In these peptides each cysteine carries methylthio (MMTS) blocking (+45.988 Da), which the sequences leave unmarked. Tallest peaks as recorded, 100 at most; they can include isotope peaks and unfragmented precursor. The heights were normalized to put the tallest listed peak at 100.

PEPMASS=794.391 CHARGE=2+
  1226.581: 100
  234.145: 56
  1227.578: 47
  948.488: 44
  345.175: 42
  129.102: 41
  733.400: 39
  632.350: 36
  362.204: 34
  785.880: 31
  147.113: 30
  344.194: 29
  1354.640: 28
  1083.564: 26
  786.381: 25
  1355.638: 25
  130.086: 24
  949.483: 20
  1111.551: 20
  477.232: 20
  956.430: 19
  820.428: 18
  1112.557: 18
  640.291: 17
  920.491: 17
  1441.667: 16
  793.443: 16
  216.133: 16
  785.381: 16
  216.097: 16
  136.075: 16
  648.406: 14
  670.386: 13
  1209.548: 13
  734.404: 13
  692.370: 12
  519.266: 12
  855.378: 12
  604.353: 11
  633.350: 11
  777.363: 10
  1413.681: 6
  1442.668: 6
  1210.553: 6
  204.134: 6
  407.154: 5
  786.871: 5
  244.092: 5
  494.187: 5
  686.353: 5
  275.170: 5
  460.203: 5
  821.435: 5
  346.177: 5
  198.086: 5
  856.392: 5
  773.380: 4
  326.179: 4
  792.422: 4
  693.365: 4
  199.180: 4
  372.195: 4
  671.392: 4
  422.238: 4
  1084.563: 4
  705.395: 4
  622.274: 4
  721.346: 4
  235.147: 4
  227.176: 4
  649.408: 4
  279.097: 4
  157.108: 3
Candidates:
1. RNTFLTSQYDQSK, secure
Modifications: none | Calculated mass: 1586.7689 Da | Intensity explained: 84% | Bonds covered: 10 of 12 | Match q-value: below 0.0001
What each peak is:
1226.581 → b10
234.145 → y2
1227.578 → b10 13C
948.488 → b8
345.175 → y3-NH3
129.102 → y1-H2O
733.400 → b6
632.350 → b5
362.204 → y3
785.880 → parent-NH3++
147.113 → y1
344.194 → y3-H2O
1354.640 → b11
786.381 → parent-NH3++ 13C
1355.638 → b11 13C
130.086 → y1-NH3
1111.551 → b9
477.232 → y4
956.430 → y8
820.428 → b7
1112.557 → b9 13C
640.291 → y5
920.491 → a8
1441.667 → b12
216.133 → y2-H2O
785.381 → parent-H2O++
216.097 → int NT
136.075 → imm. Y
1209.548 → b10-NH3
734.404 → b6 13C
519.266 → b4
855.378 → y7
604.353 → a5
633.350 → b5 13C
1413.681 → y12-H2O
1442.668 → b12 13C
1210.553 → b10-NH3 13C
407.154 → int QYD
244.092 → int DQ
494.187 → int SQYD
460.203 → y4-NH3
821.435 → b7 13C
346.177 → y3-NH3 13C
198.086 → int NT-H2O
372.195 → b3
622.274 → y5-H2O
721.346 → b12++
235.147 → y2 13C
279.097 → int YD

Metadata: Sample source (organism): Saccharomyces cerevisiae. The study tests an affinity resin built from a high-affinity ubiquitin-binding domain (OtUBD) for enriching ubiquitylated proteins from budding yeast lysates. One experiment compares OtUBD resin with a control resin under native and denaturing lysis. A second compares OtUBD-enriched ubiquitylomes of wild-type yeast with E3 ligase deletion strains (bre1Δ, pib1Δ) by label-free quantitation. Sample details: material: whole cell lysate, affinity pulldown eluate; medium: YPD; time: mid-exponential phase. Proteins were subjected to digestion with trypsin. Data acquired on Q Exactive.